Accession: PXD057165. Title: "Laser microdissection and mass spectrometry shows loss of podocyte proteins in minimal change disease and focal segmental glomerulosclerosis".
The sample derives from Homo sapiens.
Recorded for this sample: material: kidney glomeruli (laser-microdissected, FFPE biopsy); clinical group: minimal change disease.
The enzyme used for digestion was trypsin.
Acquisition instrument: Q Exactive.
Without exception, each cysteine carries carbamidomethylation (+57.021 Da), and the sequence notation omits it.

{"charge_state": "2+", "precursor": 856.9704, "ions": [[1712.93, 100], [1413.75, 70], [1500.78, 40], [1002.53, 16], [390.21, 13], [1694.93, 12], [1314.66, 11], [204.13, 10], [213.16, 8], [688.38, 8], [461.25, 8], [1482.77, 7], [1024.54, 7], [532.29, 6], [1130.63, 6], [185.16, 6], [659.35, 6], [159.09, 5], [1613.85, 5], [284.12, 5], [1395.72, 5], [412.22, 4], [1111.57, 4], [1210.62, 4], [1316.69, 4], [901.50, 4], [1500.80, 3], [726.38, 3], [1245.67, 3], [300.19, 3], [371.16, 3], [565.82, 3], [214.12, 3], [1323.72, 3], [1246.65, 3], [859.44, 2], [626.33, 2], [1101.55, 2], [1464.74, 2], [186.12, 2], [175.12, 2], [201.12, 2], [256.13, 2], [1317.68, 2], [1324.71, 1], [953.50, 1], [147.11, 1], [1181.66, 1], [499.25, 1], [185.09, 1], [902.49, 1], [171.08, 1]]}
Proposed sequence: VLSPADKTNVK(fo)AAWGK
Conf.: 90%
Modified residues: formylation on K11
Elemental formula: C77H125N21O23
Theoretical neutral mass: 1711.9257 Da
Precursor error: +0.3 ppm
Matched intensity: 83%
Bonds covered: 13 of 15
Protein: Hemoglobin subunit alpha (HBA1, P69905)
Position in protein: 2-17
Species: Homo sapiens
Measured neutral mass: 1711.926 Da
Order not shown by the fragments: T8-V10
Labelled peaks:
147.11  y1
204.13  y2
390.21  y3
461.25  y4
532.29  y5
688.38  y6
1002.53  y9
1130.63  y10
565.82  y10^2
1245.67  y11
1316.69  y12
1413.75  y13
1500.78  y14
1613.85  y15
213.16  b2
300.19  b3
1181.66  b11
1323.72  b13
186.12  y2-H2O
1395.72  y13-H2O
1482.77  y14-H2O
185.16  a2
1712.93  parent
185.09  internal SP
201.12  internal LS
214.12  internal NV
256.13  internal SPA
284.12  internal PAD
371.16  internal SPAD
412.22  internal PADK
159.09  immonium W